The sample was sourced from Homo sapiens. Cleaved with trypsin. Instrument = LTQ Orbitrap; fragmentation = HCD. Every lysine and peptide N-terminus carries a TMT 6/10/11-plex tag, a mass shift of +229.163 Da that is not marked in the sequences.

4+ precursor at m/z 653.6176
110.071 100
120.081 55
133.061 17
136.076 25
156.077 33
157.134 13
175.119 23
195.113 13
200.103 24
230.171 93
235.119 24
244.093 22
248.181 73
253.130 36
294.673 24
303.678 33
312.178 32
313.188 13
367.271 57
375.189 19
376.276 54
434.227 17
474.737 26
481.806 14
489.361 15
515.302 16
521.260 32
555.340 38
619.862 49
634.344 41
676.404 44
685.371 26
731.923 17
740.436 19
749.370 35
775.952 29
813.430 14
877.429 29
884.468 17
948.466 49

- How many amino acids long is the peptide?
  The peptide has 17 residues.

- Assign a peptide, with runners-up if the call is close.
  GM[Oxidation]SIDQALAQLEFNDKK, 99%

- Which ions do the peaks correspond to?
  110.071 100 ?
120.081 55 Imm-F
133.061 17 ?
136.076 25 ?
156.077 33 ?
157.134 13 ?
175.119 23 ?
195.113 13 ?
200.103 24 int QA
230.171 93 intact tag
235.119 24 ?
244.093 22 int DQ
248.181 73 ?
253.130 36 ?
294.673 24 ?
303.678 33 ?
312.178 32 ?
313.188 13 int QAL
367.271 57 y2^2+
375.189 19 ?
376.276 54 y1
434.227 17 b2
474.737 26 ?
481.806 14 y4^2+
489.361 15 ?
515.302 16 ?
521.260 32 b3
555.340 38 y5^2+
619.862 49 y6^2+
634.344 41 b4
676.404 44 y7^2+
685.371 26 b5-CH4SO
731.923 17 y8-NH3^2+
740.436 19 y8^2+
749.370 35 b5
775.952 29 y9^2+
813.430 14 b6-CH4SO
877.429 29 b6
884.468 17 b7-CH4SO
948.466 49 b7

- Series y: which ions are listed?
  y1, y2, y4, y5, y6, y7, y8 and y9.